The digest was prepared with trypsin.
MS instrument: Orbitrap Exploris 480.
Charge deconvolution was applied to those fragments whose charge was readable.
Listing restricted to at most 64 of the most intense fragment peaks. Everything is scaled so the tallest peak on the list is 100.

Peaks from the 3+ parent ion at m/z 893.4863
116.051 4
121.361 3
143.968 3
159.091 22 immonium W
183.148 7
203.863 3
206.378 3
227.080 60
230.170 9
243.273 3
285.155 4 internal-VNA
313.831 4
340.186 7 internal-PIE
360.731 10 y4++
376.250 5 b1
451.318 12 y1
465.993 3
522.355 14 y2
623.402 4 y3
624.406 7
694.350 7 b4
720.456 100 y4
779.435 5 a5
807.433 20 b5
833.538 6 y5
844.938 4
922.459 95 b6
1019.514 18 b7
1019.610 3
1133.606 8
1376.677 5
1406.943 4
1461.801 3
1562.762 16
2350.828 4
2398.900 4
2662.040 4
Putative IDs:
1) [TMTpro]-ATC[Carbamidomethyl]GIDPIENWVNALPTAK[TMTpro] (confidence 99%)
Monoisotopic mass: 2677.4395 Da; Error: -0.9 ppm; Intensity explained: 67%; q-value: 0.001; Residues the ladder does not order: T2-G4, I8-A14